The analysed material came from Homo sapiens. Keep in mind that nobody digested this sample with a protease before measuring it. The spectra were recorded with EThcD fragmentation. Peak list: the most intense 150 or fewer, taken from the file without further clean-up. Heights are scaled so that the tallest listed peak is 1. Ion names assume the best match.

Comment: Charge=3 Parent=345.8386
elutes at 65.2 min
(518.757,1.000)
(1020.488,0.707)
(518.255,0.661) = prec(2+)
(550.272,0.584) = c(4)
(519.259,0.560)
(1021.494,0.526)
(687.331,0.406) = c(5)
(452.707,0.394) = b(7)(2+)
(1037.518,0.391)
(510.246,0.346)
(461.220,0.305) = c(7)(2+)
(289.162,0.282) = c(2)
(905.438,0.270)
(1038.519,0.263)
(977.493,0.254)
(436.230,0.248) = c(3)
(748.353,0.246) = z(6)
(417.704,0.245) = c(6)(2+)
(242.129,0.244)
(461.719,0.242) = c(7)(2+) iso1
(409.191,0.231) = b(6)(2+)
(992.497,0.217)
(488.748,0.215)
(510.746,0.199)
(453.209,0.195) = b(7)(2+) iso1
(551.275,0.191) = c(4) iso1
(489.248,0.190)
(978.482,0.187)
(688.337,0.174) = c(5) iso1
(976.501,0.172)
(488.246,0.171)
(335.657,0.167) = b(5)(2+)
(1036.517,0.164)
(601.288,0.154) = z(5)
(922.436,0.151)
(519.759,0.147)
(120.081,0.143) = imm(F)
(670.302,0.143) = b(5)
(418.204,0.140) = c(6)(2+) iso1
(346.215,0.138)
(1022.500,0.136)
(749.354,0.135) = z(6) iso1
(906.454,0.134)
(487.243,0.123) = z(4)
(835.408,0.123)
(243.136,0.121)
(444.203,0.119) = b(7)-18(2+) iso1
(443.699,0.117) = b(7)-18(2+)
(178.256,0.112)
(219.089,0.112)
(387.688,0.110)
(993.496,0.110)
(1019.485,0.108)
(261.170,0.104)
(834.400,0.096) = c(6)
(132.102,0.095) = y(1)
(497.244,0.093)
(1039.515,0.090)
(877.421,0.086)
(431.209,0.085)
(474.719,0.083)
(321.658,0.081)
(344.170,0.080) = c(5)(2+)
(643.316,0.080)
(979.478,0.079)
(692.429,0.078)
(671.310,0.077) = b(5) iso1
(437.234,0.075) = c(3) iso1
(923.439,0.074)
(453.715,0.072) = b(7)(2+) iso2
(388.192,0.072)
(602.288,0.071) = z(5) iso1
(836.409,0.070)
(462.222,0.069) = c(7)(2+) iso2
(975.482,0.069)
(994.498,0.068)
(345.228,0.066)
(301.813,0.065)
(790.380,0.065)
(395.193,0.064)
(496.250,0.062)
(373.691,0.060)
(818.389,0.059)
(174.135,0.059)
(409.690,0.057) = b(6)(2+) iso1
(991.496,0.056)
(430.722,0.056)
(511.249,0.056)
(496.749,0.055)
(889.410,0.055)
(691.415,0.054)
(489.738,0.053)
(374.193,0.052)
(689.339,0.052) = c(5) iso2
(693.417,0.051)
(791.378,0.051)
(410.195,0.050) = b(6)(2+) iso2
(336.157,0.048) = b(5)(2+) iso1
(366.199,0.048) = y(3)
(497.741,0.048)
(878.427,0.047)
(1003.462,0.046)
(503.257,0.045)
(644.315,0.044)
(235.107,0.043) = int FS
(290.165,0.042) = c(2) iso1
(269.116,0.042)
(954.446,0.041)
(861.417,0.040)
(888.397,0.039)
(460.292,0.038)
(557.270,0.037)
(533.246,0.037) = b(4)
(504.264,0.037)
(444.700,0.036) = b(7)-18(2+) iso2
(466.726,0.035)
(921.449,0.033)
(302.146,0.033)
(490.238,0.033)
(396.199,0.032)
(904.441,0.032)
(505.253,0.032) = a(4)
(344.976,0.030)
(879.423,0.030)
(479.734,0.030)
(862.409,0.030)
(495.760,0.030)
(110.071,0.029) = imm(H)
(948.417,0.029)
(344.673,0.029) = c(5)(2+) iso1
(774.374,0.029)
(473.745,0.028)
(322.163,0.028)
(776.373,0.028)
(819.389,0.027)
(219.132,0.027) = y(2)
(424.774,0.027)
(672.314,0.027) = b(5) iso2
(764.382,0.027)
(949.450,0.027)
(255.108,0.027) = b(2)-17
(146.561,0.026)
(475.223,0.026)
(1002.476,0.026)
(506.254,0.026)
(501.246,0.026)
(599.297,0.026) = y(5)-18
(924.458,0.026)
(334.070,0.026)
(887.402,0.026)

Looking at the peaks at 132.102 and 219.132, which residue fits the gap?
The peaks are 87.030 apart, matching serine (S) with residue mass 87.032.

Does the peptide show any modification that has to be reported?
Modifications to report: none.

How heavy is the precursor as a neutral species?
1034.494 Da = 3 × (m/z − 1.00728).

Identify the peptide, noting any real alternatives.
DRFNHFSL [99%]

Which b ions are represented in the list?
b4, b5, b6 and b7.